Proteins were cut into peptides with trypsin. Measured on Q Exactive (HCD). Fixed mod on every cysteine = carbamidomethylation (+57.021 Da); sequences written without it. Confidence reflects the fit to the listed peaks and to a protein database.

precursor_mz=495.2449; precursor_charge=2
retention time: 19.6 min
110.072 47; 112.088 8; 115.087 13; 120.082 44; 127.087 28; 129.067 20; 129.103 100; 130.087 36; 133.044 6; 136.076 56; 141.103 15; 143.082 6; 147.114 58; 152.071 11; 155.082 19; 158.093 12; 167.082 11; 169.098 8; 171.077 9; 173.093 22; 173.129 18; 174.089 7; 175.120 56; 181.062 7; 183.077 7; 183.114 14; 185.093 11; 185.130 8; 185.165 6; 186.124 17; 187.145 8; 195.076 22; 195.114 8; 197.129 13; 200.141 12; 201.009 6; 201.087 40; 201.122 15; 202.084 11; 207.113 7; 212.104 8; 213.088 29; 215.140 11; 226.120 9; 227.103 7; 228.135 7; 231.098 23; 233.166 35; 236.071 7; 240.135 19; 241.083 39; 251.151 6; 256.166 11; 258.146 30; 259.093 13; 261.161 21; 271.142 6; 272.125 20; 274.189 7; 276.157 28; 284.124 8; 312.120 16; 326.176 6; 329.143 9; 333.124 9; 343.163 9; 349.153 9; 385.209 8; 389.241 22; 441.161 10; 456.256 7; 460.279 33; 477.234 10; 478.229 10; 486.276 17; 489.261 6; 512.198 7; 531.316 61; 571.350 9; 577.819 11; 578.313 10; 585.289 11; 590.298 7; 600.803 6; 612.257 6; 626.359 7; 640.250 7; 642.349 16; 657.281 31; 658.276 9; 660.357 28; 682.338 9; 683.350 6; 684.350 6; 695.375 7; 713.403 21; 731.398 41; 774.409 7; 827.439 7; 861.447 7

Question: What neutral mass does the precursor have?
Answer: From (m/z − 1.00728) × 2 we get 988.475 Da.

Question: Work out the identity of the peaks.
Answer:
129.10	y1-18
531.32	y5
147.11	y1
731.40	y7
241.08	b2-18
130.09	y1-17
460.28	y4
258.15	y2-18
660.36	y6
276.16	y2
231.10	a2
389.24	y3
272.13	int(AEA)
312.12	b3-18
642.35	y6-18
259.09	b2
256.17	int(AAL)
441.16	b4-18
343.16	int(AEAA)
385.21	int(EAAL)
512.20	b5-18

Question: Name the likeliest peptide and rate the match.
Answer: EEAEAALEK
Probability: 99%
Runners-up: none found

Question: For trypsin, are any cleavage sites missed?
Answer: Zero missed sites.

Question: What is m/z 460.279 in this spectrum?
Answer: That peak, m/z 460.279, is y4: the last 4 residues (ALEK), charge 1+.

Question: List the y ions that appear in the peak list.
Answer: y1, y2, y3, y4, y5, y6 and y7.